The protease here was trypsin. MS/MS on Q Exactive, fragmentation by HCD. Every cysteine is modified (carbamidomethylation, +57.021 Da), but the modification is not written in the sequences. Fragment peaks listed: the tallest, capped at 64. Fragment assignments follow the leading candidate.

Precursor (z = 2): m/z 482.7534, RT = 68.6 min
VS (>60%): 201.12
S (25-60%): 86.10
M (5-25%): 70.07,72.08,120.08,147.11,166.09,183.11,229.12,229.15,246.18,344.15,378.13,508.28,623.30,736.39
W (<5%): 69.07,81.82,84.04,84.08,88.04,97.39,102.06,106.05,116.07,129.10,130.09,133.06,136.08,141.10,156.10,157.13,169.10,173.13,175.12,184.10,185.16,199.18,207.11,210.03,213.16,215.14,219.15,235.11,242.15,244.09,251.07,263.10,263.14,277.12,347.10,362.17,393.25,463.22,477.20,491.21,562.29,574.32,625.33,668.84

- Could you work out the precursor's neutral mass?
  It comes to 963.492 Da, via (m/z − 1.00728) × 2.

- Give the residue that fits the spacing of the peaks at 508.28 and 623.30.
  The observed gap, 115.02, agrees with the residue mass of aspartate (D), 115.03.

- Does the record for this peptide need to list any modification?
  No modifications to list.

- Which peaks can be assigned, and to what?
  m/z 72.08: imm(V)
m/z 84.08: imm(K-NH3)
m/z 86.10: imm(L/I)
m/z 88.04: a1+
m/z 120.08: imm(F)
m/z 129.10: y1-H2O+
m/z 130.09: y1-NH3+
m/z 147.11: y1+
m/z 201.12: a2+
m/z 229.12: b2+
m/z 229.15: y2-NH3+
m/z 235.11: int DF-CO
m/z 246.18: y2+
m/z 263.10: int DF
m/z 344.15: int IDD
m/z 362.17: int DFV
m/z 378.13: int DDF
m/z 393.25: y3+
m/z 477.20: int DDFV
m/z 491.21: int IDDF
m/z 508.28: y4+
m/z 623.30: y5+
m/z 736.39: y6+

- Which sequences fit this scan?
  DIIDDFVK
Conf.: 99%

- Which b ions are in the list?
  b2.

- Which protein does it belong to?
  Transcriptional activator protein Pur-alpha (PLOB_00009117, A0ABN8QPB9), residues 243 to 250.

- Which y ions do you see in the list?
  y1, y2, y3, y4, y5 and y6.

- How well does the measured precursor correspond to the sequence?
  The expected m/z is 482.7529, making the error +1.0 ppm.